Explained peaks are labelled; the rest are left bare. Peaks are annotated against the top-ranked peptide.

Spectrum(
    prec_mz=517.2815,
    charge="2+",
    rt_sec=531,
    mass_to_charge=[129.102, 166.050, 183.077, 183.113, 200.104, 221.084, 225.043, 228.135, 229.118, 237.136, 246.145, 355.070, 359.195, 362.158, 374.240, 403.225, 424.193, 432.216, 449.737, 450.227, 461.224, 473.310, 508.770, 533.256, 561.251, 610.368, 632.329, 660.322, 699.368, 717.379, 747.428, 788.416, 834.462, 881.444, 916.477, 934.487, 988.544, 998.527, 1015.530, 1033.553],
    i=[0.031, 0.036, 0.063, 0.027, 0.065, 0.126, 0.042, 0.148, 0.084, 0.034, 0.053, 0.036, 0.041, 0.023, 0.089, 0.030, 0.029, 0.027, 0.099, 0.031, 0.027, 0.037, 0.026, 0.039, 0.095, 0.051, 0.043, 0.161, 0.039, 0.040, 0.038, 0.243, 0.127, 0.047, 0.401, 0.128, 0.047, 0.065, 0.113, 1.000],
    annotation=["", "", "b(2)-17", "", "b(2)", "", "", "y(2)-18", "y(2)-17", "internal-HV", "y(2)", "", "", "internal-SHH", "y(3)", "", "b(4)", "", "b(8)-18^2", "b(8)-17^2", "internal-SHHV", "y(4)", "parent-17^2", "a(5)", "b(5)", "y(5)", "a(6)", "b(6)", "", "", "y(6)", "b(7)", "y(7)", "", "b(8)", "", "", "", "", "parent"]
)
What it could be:
1) AQSHHVKQV | 0.99
Formula: C44H72N16O13
Backbone bonds with an ion: 7 of 8
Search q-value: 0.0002
Precursor neutral mass: 1032.548 Da

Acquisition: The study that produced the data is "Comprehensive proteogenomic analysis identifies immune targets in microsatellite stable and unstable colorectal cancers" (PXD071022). The sample was sourced from Homo sapiens. Sample details: material: primary tumor tissue (colon); clinical group: colorectal adenocarcinoma; extract: HLA class I peptides (W6/32 immunoprecipitation). Enzyme field: none; sample not digested. The mass spectrometer was Orbitrap Ascend.